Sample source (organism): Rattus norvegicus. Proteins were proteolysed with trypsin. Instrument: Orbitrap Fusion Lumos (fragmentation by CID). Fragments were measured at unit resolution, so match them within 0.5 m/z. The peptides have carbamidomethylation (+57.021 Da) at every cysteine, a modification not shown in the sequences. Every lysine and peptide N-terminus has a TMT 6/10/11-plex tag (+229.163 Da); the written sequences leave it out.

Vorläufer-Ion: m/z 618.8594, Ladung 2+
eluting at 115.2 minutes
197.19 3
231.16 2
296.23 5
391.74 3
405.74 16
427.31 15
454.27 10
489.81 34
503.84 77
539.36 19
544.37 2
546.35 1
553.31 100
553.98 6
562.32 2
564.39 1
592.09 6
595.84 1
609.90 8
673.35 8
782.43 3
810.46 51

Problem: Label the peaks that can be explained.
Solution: y2 231.16; y4 427.31; y5 564.39; b3 544.37; b4 673.35; b5 810.46; b5++ 405.74; b6++ 454.27; b7++ 503.84; b8++ 553.31; y5-H2O 546.35; a5 782.43; precursor-H2O++ 609.90

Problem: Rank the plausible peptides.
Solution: VSQEHPVVL (high)